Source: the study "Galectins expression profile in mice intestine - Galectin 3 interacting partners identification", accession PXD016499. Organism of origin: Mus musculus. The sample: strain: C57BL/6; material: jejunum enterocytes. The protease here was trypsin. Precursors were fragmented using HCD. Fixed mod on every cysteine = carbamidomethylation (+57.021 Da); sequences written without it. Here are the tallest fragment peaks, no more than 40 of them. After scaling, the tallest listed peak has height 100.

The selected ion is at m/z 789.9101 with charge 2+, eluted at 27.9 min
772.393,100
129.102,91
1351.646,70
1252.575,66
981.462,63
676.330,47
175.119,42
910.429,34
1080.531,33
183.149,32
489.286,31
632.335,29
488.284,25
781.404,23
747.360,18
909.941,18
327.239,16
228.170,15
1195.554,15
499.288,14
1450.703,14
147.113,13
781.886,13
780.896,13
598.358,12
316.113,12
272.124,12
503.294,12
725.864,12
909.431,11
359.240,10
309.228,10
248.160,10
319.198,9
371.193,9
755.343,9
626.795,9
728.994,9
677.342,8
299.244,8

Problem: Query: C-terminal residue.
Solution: Residue: arginine (R).

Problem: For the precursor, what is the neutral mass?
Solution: By the relation M = (m/z − 1.00728) × 2, M is 1577.806 Da.

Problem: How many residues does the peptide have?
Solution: The peptide has 14 residues.

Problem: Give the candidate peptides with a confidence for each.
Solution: KVVGDVAYDEAKER [firm]

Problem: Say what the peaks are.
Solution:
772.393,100 [?]
129.102,91 [?]
1351.646,70 [y12]
1252.575,66 [y11]
981.462,63 [y8]
676.330,47 [y12(2+)]
175.119,42 [y1]
910.429,34 [y7]
1080.531,33 [y9]
183.149,32 [?]
489.286,31 [?]
632.335,29 [y5]
488.284,25 [?]
781.404,23 [precursor-17(2+)]
747.360,18 [y6]
909.941,18 [?]
327.239,16 [b3]
228.170,15 [b2]
1195.554,15 [y10]
499.288,14 [b5]
1450.703,14 [y13]
147.113,13 [?]
781.886,13 [?]
780.896,13 [precursor-18(2+)]
598.358,12 [b6]
316.113,12 [DEA internal]
272.124,12 [VGD internal]
503.294,12 [y4]
725.864,12 [y13(2+)]
909.431,11 [?]
359.240,10 [?]
309.228,10 [b3-18]
248.160,10 [?]
319.198,9 [?]
371.193,9 [VVGD internal]
755.343,9 [?]
626.795,9 [y11(2+)]
728.994,9 [?]
677.342,8 [?]
299.244,8 [a3]